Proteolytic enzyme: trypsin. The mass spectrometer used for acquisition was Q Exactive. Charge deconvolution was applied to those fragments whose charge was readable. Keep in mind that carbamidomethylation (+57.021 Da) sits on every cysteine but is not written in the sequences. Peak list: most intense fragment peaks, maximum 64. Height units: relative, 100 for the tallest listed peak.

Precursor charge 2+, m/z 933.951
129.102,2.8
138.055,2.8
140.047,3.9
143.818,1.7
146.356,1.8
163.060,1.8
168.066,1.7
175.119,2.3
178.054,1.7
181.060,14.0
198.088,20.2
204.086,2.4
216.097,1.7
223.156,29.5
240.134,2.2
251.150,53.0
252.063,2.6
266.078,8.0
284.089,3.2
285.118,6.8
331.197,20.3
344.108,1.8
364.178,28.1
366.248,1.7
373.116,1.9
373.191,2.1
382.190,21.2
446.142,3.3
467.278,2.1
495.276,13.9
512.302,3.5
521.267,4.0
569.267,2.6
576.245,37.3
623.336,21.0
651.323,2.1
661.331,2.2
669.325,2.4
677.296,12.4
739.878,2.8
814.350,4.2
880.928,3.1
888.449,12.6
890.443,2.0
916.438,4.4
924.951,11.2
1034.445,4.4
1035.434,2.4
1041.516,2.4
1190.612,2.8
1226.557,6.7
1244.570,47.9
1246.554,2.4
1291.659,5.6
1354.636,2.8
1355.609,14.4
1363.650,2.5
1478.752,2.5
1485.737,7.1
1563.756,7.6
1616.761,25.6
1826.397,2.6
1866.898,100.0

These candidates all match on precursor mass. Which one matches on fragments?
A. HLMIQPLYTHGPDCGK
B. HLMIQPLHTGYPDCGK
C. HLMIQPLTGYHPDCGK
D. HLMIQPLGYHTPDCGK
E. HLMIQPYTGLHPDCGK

D: HLMIQPLGYHTPDCGK.

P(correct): 99%
Fragment annotation: 576.25 (y_5) | 677.30 (y_6) | 814.35 (y_7) | 1034.45 (y_9) | 1244.57 (y_11) | 1485.74 (y_13) | 1616.76 (y_14) | 251.15 (b_2) | 382.19 (b_3) | 495.28 (b_4) | 623.34 (b_5) | 1190.61 (b_10) | 1291.66 (b_11) | 129.10 (y_1-H2O) | 1226.56 (y_11-H2O) | 1354.64 (y_12-H2O) | 1355.61 (y_12-NH3) | 364.18 (b_3-H2O) | 223.16 (a_2) | 467.28 (a_4) | 924.95 (prec-H2O^2+) | 1866.90 (prec) | 373.12 (int PDC) | 373.19 (int MIQ)